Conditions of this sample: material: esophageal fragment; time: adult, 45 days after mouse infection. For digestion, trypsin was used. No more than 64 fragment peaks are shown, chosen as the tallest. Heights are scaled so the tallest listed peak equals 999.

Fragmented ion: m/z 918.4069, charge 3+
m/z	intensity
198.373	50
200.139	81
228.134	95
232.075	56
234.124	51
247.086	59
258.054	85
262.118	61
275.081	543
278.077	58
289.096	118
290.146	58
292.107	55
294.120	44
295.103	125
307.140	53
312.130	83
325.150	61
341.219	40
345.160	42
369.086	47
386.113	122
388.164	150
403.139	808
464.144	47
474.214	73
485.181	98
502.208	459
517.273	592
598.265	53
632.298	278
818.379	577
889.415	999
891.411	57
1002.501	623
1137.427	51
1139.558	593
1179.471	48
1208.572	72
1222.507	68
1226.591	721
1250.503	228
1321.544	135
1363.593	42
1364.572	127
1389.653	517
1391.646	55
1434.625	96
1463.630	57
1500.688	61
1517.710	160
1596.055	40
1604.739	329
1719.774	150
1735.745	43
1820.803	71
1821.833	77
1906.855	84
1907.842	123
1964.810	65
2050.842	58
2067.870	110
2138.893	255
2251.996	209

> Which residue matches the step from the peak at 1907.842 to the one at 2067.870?
The observed gap, 160.028, agrees with the residue mass of cysteine (C) with carbamidomethylation, 160.031.

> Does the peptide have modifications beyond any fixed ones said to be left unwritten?
Yes, this peptide carries carbamidomethylation on C2 and carbamidomethylation on C7.

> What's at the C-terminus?
Arginine, written R.

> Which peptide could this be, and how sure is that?
- NC(+57.02)QVIAC(+57.02)STDSQYSHLAWDNLDR (confidence 0.99)

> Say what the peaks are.
internal-QV-28: 200.139
internal-QV: 228.134
internal-AC(+57.02): 232.075
a2: 247.086
b2-17: 258.054
b2: 275.081
internal-C(+57.02)Q: 289.096
y2: 290.146
internal-QVI: 341.219
internal-IAC(+57.02): 345.160
b3-17: 386.113
internal-C(+57.02)QV: 388.164
b3: 403.139
internal-C(+57.02)STD: 464.144
a4: 474.214
b4-17: 485.181
b4: 502.208
y4: 517.273
b5-17: 598.265
y5: 632.298
y6: 818.379
y7: 889.415
y8: 1002.501
y9: 1139.558
y10-18: 1208.572
y10: 1226.591
y11: 1389.653
y12-17: 1500.688
y12: 1517.710
y13: 1604.739
y14: 1719.774
y15: 1820.803
y16: 1907.842
y17-17: 2050.842
y17: 2067.870
y19: 2251.996

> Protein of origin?
Thioredoxin peroxidase (TPx-1, O97161), residues 66 to 88 (not unique: other genes encoding it, 1).

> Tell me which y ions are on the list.
y2, y4, y5, y6, y7, y8, y9, y10, y11, y12, y13, y14, y15, y16, y17 and y19.

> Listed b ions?
b2, b3 and b4.